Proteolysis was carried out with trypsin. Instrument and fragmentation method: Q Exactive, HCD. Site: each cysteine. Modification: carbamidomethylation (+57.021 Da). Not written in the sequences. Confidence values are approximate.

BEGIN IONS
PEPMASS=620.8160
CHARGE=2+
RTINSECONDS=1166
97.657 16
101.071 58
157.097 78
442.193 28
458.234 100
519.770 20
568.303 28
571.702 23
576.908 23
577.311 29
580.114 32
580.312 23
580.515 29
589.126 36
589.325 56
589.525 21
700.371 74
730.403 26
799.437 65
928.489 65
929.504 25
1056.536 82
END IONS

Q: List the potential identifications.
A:
1. SPQEVK(+114.04)PGER: 0.99

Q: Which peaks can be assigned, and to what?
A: 101.071 is Q immonium, 157.097 is a2+, 442.193 is b4+, 458.234 is y4+, 519.770 is y8-H2O++, 568.303 is y9-H2O++, 577.311 is y9++, 700.371 is y5+, 799.437 is y6+, 928.489 is y7+, 1056.536 is y8+

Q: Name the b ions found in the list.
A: b4.